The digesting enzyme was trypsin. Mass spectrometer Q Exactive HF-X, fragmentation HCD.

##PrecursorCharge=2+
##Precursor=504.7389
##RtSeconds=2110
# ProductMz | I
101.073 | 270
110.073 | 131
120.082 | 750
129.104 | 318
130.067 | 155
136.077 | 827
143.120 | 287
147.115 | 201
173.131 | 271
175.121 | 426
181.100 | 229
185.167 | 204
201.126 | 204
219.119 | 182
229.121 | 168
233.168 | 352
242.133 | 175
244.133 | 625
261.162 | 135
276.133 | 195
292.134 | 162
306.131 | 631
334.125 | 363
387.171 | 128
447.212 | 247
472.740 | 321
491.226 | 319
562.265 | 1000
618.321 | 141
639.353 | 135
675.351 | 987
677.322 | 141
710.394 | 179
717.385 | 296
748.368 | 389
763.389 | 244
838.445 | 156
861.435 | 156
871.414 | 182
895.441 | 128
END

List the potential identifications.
{"M(ox)WLASNDR": "confident"}

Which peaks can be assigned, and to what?
* 175.121 = y1+
* 306.131 = a2+
* 334.125 = b2+
* 387.171 = y3-NH3+
* 447.212 = b3+
* 472.740 = parent-CH4SO++
* 491.226 = y4+
* 562.265 = y5+
* 675.351 = y6+
* 861.435 = y7+

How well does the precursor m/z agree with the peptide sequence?
Computed m/z 504.7320, giving +13.7 ppm error.

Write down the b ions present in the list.
b2 and b3.